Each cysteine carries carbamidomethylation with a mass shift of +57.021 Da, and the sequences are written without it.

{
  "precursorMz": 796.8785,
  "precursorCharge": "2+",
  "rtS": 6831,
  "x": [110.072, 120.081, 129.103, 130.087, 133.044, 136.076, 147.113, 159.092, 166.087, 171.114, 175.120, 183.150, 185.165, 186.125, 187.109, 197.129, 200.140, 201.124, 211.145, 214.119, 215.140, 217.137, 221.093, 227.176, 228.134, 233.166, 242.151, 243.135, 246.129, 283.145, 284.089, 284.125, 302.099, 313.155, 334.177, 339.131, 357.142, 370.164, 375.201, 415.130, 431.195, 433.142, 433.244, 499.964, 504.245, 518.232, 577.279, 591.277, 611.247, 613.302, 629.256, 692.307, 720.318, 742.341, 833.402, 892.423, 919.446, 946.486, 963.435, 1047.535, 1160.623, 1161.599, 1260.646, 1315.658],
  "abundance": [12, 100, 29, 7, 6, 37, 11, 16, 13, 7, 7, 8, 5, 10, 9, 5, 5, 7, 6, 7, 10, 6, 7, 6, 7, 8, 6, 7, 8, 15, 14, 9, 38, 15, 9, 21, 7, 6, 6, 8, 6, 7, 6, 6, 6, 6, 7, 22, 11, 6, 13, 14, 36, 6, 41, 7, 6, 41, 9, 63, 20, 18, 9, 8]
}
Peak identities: y3 +REA 375.20, y4 +E 504.25, y5 +S 591.28, y6 +E 720.32, y7 +L 833.40, y8 +L 946.49, y9 +T 1047.54, y10 +L 1160.62, b3 +EGD 302.10, b4 +M 433.14, b3-H2O 284.09, b4-H2O 415.13, b6-H2O 629.26, b7-H2O 742.34
Top hit: EGDMLTLLESEREA
Certainty: firm, 99%
Modifications: none | Chemical formula: C65H109N17O27S | Calculated mass: 1591.7400 Da | Error: +1.6 ppm | Bonds covered: 9 of 13 | Protein: Small ribosomal subunit protein eS28 (NEMVEDRAFT_v1g149719, A7T856) | Position in protein: 39-52 | Organism: Nematostella vectensis | Observed mass: 1591.742 Da | Order not fixed by the main ion series: E1-D3, R12-A14

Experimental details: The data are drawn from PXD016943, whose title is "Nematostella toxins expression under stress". Organism of origin: Nematostella vectensis. Proteolysis: trypsin. Mass spectrometer Q Exactive, fragmentation HCD.